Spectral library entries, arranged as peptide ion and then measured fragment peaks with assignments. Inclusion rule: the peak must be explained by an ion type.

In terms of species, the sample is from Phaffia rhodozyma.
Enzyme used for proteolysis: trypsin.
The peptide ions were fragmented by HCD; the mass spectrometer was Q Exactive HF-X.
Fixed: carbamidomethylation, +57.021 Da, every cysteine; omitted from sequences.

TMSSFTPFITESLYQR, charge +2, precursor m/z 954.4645
[120.0809 7] "F immonium"
[175.0712 1] "internal SS"
[175.1190 4] "y1"
[205.1005 15] "a2"
[217.1335 3] "internal PF-28"
[231.1129 2] "internal FT-18"
[233.0954 15] "b2"
[235.1078 2] "internal SF"
[245.1284 5] "internal PF"
[249.1233 4] "internal FT"
[302.1168 4] "b3-18"
[303.1774 3] "y2"
[304.1290 5] "internal SSF-18"
[318.1448 3] "internal SFT-18"
[320.1274 5] "b3"
[322.1396 2] "internal SSF"
[336.1556 3] "internal SFT"
[346.1756 2] "internal FTP"
[358.2124 2] "internal PFI"
[389.1486 6] "b4-18"
[423.1871 5] "internal SSFT"
[459.2601 2] "internal TPFI"
[466.2408 5] "y3"
[526.2314 3] "a5"
[536.2172 4] "b5-18"
[554.2290 2] "b5"
[579.3257 2] "y4"
[627.3301 5] "y10(2+)"
[637.2642 4] "b6-18"
[655.2752 2] "b6"
[666.3566 9] "y5"
[668.8488 2] "y11-18(2+)"
[677.8549 2] "y11(2+)"
[742.3813 2] "y12-18(2+)"
[795.3989 6] "y6"
[896.4474 23] "y7"
[1009.5306 10] "y8"
[1156.6010 6] "y9"
[1235.6426 2] "y10-18"
[1236.6287 2] "y10-17"
[1253.6521 100] "y10"
[1354.7006 24] "y11"
[1501.7705 7] "y12"
[1588.7996 5] "y13"
[1675.8319 7] "y14"
Assignment confidence: very strong, 99%

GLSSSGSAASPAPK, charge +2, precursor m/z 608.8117
[129.1022 63] "y1-18"
[130.0862 19] "y1-17"
[143.1178 100] "a2"
[147.1127 73] "y1"
[171.1127 72] "b2"
[240.1341 26] "b3-18"
[244.1654 68] "y2"
[258.1451 25] "b3"
[327.1656 18] "b4-18"
[412.2545 63] "y4"
[427.7204 15] "y10-18(2+)"
[499.2874 29] "y5"
[570.3234 34] "y6"
[641.3611 32] "y7"
[728.3933 29] "y8"
[785.4144 74] "y9"
[872.4471 53] "y10"
[959.4774 33] "y11"
[1046.5107 51] "y12"
Assignment confidence: very strong, 99%

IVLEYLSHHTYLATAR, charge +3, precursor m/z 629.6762
[110.0715 18] "H immonium"
[136.0757 100] "Y immonium"
[158.0922 5] "y1-17"
[175.1189 21] "y1"
[185.1648 65] "a2"
[213.1596 29] "b2"
[406.1969 6] "internal LEY"
[535.2796 6] "y9(2+)"
[578.7988 7] "y10(2+)"
[635.3370 7] "y11(2+)"
[716.8688 14] "y12(2+)"
[772.3840 6] "y13-18(2+)"
[781.3924 11] "y13(2+)"
[795.4346 9] "y7"
[837.9333 27] "y14(2+)"
[887.4689 6] "y15(2+)"
[932.4930 11] "y8"
[1156.5770 5] "y10"
Assignment confidence: very strong, 99%

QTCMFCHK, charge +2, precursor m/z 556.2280
[110.0714 88] "H immonium"
[120.0808 44] "F immonium"
[129.1021 95] "y1-18"
[130.0862 36] "y1-17"
[133.0429 87] "C(cam) immonium"
[147.1127 62] "y1"
[212.1026 42] "b2-18"
[230.1130 34] "b2"
[266.1604 37] "y2-18"
[284.1720 77] "y2"
[373.1168 63] "b3-17"
[441.6715 25] "y6(2+)"
[444.2029 47] "y3"
[547.2216 100] "prec-18(2+)"
[591.2692 95] "y4"
[722.3121 57] "y5"
[810.2722 22] "b6-18"
[882.3442 48] "y6"
Assignment confidence: very strong, 99%

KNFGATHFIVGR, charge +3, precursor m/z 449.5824
[110.0715 100] "H immonium"
[120.0809 88] "F immonium"
[175.1188 35] "y1"
[232.1403 12] "y2"
[331.2089 35] "y3"
[364.7162 23] "y6(2+)"
[378.6926 15] "b7(2+)"
[444.2923 73] "y4"
[479.2669 26] "y9(2+)"
[552.8008 28] "y10(2+)"
[591.3611 92] "y5"
[601.3076 17] "b6-18"
[609.8203 12] "y11(2+)"
[728.4172 16] "y6"
[756.3802 11] "b7"
[829.4651 21] "y7"
[957.5239 24] "y9"
Assignment confidence: very strong, 99%